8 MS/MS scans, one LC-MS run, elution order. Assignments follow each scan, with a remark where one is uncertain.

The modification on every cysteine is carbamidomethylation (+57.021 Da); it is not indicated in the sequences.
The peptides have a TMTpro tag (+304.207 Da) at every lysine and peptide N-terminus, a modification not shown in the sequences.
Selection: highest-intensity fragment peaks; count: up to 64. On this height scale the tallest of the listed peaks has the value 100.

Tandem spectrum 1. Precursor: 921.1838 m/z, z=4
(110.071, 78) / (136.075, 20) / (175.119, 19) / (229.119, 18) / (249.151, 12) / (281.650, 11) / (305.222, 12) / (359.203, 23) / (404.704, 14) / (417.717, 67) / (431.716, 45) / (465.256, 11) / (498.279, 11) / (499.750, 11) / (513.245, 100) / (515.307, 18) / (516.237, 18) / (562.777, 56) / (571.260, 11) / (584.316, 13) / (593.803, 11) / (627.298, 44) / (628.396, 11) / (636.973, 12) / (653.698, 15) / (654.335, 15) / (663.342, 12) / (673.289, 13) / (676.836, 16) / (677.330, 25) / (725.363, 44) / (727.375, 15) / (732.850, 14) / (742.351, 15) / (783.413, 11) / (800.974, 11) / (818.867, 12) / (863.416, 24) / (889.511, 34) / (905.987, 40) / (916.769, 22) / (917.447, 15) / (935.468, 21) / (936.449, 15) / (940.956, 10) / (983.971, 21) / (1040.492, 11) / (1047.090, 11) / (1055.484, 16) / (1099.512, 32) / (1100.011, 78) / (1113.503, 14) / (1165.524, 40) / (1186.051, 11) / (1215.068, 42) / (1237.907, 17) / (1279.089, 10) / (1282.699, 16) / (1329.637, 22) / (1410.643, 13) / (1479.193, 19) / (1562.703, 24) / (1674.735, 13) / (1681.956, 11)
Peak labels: y1 +R = 175.119 | y3 +PS = 359.203 | y4 +R = 515.307 | y6 +PD = 727.375 | y10^2 = 584.316 | y15^2 = 783.413 | y16^2 +C = 863.416 | y18^2 +SG = 935.468 | y19^2 +P = 983.971 | y21^2 +AC = 1099.512 | y24^2 +EVM = 1279.089 | y28^3 = 1040.492 | b3 +CPY = 725.363 | b4^2 +H = 431.716 | b5^2 +Y = 513.245 | b6^2 +V = 562.777 | b7^2 +E = 627.298 | b8^2 +V = 676.836 | b9^2 +M = 742.351 | y4-17 = 498.279 | y4-18^2 = 249.151 | y20-17^2 = 1055.484 | int(VE) = 229.119 | imm. H = 110.071 | imm. Y = 136.075 | y21^2 isotope = 1100.011
Leading candidate: CPYHYVEVMACPSGCLNGGGQLQAPDRPSR with an M+1 precursor (prob. 0.99)

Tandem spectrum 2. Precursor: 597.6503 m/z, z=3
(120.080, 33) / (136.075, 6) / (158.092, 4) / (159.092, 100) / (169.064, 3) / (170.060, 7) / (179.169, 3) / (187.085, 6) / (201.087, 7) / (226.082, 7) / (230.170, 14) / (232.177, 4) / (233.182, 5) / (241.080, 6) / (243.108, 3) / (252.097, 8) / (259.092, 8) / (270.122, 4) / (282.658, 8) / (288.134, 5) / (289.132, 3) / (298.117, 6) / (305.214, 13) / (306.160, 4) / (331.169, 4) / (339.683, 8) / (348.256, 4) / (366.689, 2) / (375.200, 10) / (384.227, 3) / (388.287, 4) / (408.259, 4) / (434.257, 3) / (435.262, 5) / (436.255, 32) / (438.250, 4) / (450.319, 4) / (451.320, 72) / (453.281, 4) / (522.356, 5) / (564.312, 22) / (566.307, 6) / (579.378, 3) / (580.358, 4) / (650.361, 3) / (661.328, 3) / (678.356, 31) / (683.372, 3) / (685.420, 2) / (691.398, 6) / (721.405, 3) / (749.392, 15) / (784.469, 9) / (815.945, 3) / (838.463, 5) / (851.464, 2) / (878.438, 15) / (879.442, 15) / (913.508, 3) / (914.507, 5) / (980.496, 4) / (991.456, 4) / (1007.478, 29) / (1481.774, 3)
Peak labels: y1 +K = 451.320 | y3 +WF = 784.469 | y4 +E = 913.508 | b1 +M = 436.255 | b2 +Q = 564.312 | b3 +N = 678.356 | b4 +A = 749.392 | b5 +E = 878.438 | b6 +E = 1007.478 | y3-17^2 = 384.227 | b3-17 = 661.328 | a1 = 408.259 | a3 = 650.361 | int(AE) = 201.087 | int(EE-18) = 241.080 | int(QN) = 243.108 | int(EE) = 259.092 | imm. F = 120.080 | imm. W = 159.092 | tag ion = 305.214 | b5 isotope = 879.442
Leading candidate: MQNAEEWFK (prob. 0.99)

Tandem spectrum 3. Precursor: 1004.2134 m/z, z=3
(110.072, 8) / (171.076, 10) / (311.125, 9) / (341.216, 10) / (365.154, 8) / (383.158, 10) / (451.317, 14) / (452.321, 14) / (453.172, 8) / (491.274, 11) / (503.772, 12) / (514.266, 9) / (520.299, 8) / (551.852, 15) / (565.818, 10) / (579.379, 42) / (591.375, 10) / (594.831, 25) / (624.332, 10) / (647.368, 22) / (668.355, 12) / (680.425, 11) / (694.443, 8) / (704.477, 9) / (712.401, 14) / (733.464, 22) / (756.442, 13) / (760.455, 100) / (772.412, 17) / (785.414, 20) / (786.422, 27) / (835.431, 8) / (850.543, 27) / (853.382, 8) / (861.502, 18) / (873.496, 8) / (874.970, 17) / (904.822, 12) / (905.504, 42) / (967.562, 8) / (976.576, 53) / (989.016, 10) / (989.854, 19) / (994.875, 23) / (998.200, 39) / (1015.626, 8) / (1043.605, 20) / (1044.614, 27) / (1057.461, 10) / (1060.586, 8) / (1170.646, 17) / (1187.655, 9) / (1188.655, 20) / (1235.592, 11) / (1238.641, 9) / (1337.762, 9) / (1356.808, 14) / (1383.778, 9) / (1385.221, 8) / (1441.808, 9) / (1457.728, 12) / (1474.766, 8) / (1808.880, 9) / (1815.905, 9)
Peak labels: y1 +K = 451.317 | y3 +GA = 579.379 | y4 +T = 680.425 | b2 +GE = 491.274 | b4 +VG = 647.368 | b5 +L = 760.455 | b6 +P[+15.9949] = 873.496 | b8 +GL = 1043.605 | b10 +SG = 1187.655 | b12 +PV = 1383.778 | y10-17 = 1188.655 | y10-17^2 = 594.831 | y21-18^2 = 1060.586
Leading candidate: GEVGLP[+15.9949]GLSGPVGPPGNP[+15.9949]GANGLTGAK (prob. 0.25) / GEVGLP[+15.9949]GLSGPVGPP[+15.9949]GNPGANGLTGAK (prob. 0.15)

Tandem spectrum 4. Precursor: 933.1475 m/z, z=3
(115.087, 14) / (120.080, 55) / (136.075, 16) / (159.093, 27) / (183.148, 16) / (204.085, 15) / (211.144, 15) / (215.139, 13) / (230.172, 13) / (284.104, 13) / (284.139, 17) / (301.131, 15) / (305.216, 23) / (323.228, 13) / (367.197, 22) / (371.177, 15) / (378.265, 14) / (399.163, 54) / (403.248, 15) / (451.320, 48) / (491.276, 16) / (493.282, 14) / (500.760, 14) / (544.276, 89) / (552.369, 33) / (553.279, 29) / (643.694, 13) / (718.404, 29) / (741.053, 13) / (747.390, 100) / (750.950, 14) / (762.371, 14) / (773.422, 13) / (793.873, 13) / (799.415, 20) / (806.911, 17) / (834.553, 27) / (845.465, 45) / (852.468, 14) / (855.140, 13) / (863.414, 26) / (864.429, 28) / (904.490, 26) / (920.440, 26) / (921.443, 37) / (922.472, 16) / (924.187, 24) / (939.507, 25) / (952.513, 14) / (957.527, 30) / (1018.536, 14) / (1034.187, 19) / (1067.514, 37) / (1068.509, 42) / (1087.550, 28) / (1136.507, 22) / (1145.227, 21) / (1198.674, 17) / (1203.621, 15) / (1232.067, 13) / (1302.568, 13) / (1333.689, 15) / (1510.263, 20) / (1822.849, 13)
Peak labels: y1 +K = 451.320 | y2 +T = 552.369 | y5 +NGE = 852.468 | y6 +S = 939.507 | y8 +TY = 1203.621 | b4 = 718.404 | b5 +W = 904.490 | b6 +N = 1018.536 | y6-17 = 922.472 | b7-18 = 1087.550 | imm. F = 120.080 | imm. Y = 136.075 | imm. W = 159.093 | tag ion = 305.216
Leading candidate: VQGEWNSVLEFTYSNGETK with an M+1 precursor (prob. 0.90)

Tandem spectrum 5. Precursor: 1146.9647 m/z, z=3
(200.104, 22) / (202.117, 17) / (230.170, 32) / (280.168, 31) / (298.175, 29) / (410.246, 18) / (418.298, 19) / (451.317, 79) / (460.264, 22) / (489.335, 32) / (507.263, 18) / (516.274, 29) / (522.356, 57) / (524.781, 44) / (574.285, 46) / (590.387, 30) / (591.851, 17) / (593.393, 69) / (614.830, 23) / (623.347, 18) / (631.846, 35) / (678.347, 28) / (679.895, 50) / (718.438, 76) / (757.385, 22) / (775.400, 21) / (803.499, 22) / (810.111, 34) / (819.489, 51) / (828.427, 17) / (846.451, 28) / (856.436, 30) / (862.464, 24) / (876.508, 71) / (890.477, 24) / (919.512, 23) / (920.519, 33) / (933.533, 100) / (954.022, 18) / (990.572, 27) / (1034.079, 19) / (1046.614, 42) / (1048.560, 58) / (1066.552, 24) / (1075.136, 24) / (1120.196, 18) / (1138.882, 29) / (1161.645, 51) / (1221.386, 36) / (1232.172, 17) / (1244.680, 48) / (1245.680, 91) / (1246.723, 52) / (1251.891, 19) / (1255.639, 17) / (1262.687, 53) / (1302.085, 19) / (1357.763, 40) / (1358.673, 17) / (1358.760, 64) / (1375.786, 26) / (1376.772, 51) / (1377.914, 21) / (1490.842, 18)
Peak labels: y1 +K = 451.317 | y2 +A = 522.356 | y3 +A = 593.393 | y5 +PE = 819.489 | y5^2 = 410.246 | y6 +G = 876.508 | y7 +G = 933.533 | y8 +L = 1046.614 | b1 +L = 418.298 | b2 +A = 489.335 | b3 +T = 590.387 | b4 +Q = 718.438 | b6 +SN = 919.512 | b7 +E = 1048.560 | b8 +I = 1161.645 | b9 +T = 1262.687 | b10 +I = 1375.786 | b9-18 = 1244.680 | b10-18 = 1357.763 | b10-17 = 1358.760 | int(PVT) = 298.175 | int(PVTFE) = 574.285 | b6 isotope = 920.519 | b9-18 isotope = 1245.680
Leading candidate: LATQSNEITIPVTFESRAQ[+0.9840]LGGPEAAK with an M+1 precursor (prob. 0.50) / LATQSNEITIPVTFESRAQLGGPEAAK with an M+2 precursor (prob. 0.40)

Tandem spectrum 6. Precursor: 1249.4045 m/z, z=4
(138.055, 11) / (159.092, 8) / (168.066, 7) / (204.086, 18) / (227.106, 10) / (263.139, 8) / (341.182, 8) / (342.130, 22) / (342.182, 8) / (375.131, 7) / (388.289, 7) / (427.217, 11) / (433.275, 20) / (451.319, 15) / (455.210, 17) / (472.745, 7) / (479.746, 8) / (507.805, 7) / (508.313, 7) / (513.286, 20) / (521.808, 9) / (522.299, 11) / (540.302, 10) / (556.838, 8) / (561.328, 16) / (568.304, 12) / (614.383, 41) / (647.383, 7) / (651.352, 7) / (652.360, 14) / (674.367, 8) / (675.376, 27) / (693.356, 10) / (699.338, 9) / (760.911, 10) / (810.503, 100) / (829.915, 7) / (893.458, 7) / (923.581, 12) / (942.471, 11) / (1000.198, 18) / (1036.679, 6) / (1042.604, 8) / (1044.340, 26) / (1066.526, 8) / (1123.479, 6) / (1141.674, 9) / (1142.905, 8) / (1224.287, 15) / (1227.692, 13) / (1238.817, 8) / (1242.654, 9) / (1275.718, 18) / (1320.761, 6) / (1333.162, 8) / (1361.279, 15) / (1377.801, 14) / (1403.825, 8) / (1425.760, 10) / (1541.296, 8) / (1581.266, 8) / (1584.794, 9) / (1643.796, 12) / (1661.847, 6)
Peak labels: y1 +K = 451.319 | y2 +Y = 614.383 | y4 +PV = 810.503 | y5 +L = 923.581 | y6 +L = 1036.679 | y9 +PED = 1377.801 | b1 +Q = 433.275 | b2 +Q = 561.328 | b3 +N = 675.376 | a3 = 647.383 | int(PED) = 342.130 | int(VCD) = 375.131 | int(PEDL) = 455.210 | imm. W = 159.092
Leading candidate: QQNPRLVYVCDPVLGDKWDGEGSMYVPEDLLPVYK with an M+2 precursor (prob. 0.50) / QQN[+0.9840]PRLVYVCDPVLGDKWDGEGSMYVPEDLLPVYK with an M+1 precursor (prob. 0.35)

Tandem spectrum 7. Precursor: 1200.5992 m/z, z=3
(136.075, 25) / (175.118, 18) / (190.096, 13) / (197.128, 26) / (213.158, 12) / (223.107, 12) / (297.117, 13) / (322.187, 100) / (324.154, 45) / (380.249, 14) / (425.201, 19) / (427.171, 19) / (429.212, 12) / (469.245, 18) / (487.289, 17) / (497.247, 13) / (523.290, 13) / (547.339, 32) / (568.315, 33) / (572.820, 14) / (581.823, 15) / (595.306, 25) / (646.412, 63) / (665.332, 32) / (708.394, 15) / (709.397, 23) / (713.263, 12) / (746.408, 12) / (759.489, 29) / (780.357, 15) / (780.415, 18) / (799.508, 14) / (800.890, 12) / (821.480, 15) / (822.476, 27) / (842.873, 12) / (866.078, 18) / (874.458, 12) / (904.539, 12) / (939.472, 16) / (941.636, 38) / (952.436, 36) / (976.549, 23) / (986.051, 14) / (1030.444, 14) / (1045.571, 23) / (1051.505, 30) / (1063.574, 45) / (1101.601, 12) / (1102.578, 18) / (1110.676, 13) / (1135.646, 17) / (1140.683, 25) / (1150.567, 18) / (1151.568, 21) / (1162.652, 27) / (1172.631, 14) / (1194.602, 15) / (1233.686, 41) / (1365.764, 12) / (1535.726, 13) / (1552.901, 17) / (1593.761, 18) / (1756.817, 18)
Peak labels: y1 +R = 175.118 | y2 +F = 322.187 | y5 +DLD = 665.332 | y6 +D = 780.357 | y8 +AT = 952.436 | y9 +V = 1051.505 | y10 +V = 1150.567 | b2 +LE = 547.339 | b3 +V = 646.412 | b4 +L = 759.489 | b6 +GC = 976.549 | b7 +S = 1063.574 | b8 +V = 1162.652 | b9 +A = 1233.686 | b7-18 = 1045.571 | int(PV) = 197.128 | int(VL) = 213.158 | imm. Y = 136.075 | y10 isotope = 1151.568
Leading candidate: LEVLGCSVAPVYSYYAQNEVVATDDLDFR with an M+2 precursor (prob. 0.90) / LEVLGCSVAPVYSYYAQN[+0.9840]EVVATDDLDFR with an M+1 precursor (prob. 0.05)

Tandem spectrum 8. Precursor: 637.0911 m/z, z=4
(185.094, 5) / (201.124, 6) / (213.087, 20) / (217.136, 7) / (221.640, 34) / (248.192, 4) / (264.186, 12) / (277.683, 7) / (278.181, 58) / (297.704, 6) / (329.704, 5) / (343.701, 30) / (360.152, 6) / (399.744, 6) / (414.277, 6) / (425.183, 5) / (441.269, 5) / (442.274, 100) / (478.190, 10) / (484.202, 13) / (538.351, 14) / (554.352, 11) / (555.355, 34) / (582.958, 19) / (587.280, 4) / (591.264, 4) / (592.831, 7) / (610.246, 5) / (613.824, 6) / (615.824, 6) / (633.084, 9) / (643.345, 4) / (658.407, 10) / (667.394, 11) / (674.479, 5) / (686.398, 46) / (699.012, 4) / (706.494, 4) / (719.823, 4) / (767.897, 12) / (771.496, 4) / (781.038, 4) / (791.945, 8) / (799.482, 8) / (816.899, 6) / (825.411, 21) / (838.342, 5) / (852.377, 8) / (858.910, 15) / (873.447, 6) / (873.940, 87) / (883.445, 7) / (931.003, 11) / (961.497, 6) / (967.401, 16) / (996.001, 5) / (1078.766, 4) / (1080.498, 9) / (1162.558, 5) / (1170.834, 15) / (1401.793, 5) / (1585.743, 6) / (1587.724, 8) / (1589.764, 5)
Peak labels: y2 +SK = 538.351 | y3 +E = 667.394 | y10^2 = 767.897 | y11^2 +D = 825.411 | y12^2 +P = 873.940 | y14^2 +ML = 996.001 | b1 +H = 442.274 | b1^2 = 221.640 | b2 +L = 555.355 | b2^2 = 278.181 | b3 +M = 686.398 | b3^2 = 343.701 | b4 +L = 799.482 | b12^2 = 883.445 | y11-17^2 = 816.899 | a1 = 414.277 | a3 = 658.407 | int(PD-28) = 185.094 | int(PD) = 213.087
Leading candidate: HLMLPDFDLLEDIESK plus a sodium ion in place of a proton (+21.982 Da), site not determined (prob. 0.90)

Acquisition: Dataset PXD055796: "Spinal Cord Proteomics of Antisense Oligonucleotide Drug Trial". The sample comes from Homo sapiens. Proteolysis was carried out with trypsin. The mass spectrometer used was Orbitrap Astral, with HCD as the fragmentation method.